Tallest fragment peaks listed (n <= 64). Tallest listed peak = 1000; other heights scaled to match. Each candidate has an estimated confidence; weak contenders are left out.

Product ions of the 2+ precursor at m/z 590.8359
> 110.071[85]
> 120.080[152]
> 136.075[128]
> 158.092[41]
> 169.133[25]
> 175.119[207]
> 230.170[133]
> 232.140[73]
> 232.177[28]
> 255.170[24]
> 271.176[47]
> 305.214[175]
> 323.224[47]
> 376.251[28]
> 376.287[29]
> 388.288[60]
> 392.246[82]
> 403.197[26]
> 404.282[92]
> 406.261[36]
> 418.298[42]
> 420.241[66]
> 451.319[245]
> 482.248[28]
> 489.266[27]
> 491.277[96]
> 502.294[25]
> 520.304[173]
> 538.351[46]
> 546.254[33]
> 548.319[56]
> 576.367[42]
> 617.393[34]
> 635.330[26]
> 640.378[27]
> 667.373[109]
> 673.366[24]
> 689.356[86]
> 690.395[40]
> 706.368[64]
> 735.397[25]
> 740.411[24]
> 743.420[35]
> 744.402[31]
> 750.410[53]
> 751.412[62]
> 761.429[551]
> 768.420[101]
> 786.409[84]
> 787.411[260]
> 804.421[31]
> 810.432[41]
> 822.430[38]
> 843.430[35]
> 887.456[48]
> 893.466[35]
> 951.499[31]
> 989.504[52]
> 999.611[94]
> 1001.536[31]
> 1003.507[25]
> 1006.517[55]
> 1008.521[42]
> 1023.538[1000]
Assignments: 120.080 is imm(F), 158.092 is y1-17, 175.119 is y1, 271.176 is y2-17, 305.214 is tag ion, 392.246 is a1, 403.197 is int APFS, 420.241 is b1, 491.277 is b2, 673.366 is y6-17, 690.395 is y6, 735.397 is b4, 743.420 is y7-18, 744.402 is y7-17, 761.429 is y7, 804.421 is b5-18, 822.430 is b5, 893.466 is b6
Ranking: {"[TMTpro]-DAPFSALR": "high"}
Modifications: a TMTpro tag on the N-terminus; Chemical formula: C47[13C]7H86N12[15N]2O15; Calculated mass: 1179.6573 Da; Error: -0.0 ppm; Matched intensity: 30%; Bonds covered: 6 of 7; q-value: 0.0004; Precursor neutral mass: 1179.657 Da
Apparently also in the isolation window: [TMTpro]-SQFTITPGSEQIR (3+), giving 520.304 is b2, 667.373 is b3, 689.356 is y6, 768.420 is b4, 786.409 is y7, 887.456 is y8

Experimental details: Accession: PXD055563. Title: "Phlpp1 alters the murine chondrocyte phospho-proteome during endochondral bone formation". The sample was prepared from Mus musculus. Experimental condition: material: chondrocytes; extract: total protein (unenriched); fraction: 04. The protease here was trypsin. The instrument in this experiment was Orbitrap Fusion Lumos.